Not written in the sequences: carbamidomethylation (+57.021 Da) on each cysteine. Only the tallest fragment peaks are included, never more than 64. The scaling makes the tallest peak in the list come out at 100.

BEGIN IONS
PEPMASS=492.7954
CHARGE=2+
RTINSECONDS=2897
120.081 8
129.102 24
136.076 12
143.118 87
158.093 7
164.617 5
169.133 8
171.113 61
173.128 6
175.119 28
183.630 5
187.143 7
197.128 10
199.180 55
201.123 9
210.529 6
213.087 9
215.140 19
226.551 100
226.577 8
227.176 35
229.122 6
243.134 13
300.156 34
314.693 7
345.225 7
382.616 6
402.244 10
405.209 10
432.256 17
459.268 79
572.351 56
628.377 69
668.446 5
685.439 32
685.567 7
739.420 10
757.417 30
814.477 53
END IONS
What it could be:
1) AVELLGGAVR, 99%
Formula: C43H77N13O13 | Calculated mass: 983.5764 Da | Precursor mass error: -0.1 ppm | Explained intensity: 60% | Cleavages seen: 7 of 9 | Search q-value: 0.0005 | Precursor neutral mass: 983.576 Da | Residues the ladder does not order: A1-V2, A8-V9
Peak annotations: 143.12 a2 | 158.09 y1-NH3 | 171.11 b2 | 175.12 y1 | 199.18 internal-LL-CO | 215.14 internal-EL-CO | 227.18 internal-LL | 243.13 internal-EL | 300.16 b3 | 345.23 y3 | 402.24 y4 | 459.27 y5 | 572.35 y6 | 685.44 y7 | 814.48 y8

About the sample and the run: Taxonomy: Fomitopsis pinicola. Protein digestion was performed with trypsin. Spectra were acquired on Orbitrap Exploris 480.